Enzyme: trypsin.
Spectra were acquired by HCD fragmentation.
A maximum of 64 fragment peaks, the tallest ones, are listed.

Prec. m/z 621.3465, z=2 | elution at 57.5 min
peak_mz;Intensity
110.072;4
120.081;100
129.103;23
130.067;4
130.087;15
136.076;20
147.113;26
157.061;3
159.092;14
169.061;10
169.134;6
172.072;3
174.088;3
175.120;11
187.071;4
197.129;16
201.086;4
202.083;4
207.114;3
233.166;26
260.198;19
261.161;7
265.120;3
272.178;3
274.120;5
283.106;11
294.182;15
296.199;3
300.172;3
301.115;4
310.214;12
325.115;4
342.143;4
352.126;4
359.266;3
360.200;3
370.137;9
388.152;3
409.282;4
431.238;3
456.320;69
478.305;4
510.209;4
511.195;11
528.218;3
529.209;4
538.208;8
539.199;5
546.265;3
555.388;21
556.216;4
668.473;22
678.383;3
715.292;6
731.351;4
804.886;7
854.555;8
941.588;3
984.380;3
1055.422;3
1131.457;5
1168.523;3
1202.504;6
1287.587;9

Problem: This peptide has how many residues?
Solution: A total of 11 residues.

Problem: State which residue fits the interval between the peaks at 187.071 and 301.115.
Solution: Subtraction gives 114.044, which matches the residue mass of asparagine (N) (114.043).

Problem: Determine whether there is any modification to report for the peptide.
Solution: None to report.

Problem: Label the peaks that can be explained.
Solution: y(1) at 147.113, y(2) at 260.198, y(3) at 359.266, y(4) at 456.320, y(5) at 555.388, y(6) at 668.473, y(7) at 854.555, y(8) at 941.588, b(2) at 187.071, b(3) at 301.115, b(4) at 388.152, y(1)-H2O at 129.103, y(1)-NH3 at 130.087, b(2)-H2O at 169.061, b(3)-H2O at 283.106, b(4)-H2O at 370.137, b(5)-H2O at 556.216, internal VPV at 296.199, internal IVP at 310.214, internal IVPV at 409.282, immonium W at 159.092

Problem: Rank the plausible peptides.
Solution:
1. EGNSWIVPVLK: almost certain

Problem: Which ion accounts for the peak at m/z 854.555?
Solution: Peak at m/z 854.555, assigned y(7): the last 7 residues (WIVPVLK), charge 1+.

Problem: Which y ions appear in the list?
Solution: y1, y2, y3, y4, y5, y6, y7 and y8.

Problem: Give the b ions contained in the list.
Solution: b2, b3 and b4.